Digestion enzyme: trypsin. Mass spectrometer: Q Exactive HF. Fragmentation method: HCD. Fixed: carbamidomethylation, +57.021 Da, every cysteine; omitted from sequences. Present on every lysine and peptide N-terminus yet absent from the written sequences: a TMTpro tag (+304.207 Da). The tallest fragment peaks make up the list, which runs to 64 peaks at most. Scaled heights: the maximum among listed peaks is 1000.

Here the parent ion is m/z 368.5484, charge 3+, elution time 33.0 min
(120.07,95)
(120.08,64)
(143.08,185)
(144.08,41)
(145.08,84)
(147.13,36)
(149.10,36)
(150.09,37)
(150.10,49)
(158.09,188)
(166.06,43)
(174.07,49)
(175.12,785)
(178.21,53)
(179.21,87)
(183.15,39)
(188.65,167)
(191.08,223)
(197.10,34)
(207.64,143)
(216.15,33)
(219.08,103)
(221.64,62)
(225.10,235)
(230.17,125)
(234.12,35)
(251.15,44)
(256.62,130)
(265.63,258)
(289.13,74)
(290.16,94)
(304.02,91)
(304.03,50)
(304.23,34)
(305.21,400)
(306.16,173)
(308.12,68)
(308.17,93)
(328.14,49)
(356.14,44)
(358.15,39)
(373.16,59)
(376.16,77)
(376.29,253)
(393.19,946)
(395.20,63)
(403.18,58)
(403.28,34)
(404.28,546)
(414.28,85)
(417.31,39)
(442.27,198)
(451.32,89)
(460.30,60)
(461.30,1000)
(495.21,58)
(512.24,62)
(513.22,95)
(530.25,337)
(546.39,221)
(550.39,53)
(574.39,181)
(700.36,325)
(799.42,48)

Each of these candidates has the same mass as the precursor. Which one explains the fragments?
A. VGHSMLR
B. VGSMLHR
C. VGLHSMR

Answer C: VGLHSMR.

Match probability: 99%
Peak identities: 175.12 is y1+ | 306.16 is y2+ | 393.19 is y3+ | 530.25 is y4+ | 265.63 is y4++ | 700.36 is y6+ | 234.12 is y6+++ | 404.28 is b1+ | 461.30 is b2+ | 574.39 is b3+ | 158.09 is y1-NH3+ | 289.13 is y2-NH3+ | 376.16 is y3-NH3+ | 512.24 is y4-H2O+ | 513.22 is y4-NH3+ | 256.62 is y4-H2O++ | 376.29 is a1+ | 546.39 is a3+ | 191.08 is internal SM-CO | 197.10 is internal HS-CO | 219.08 is internal SM | 225.10 is internal HS | 251.15 is internal LH | 308.17 is internal GLH | 356.14 is internal HSM | 395.20 is internal GLHS | 305.21 is tag ion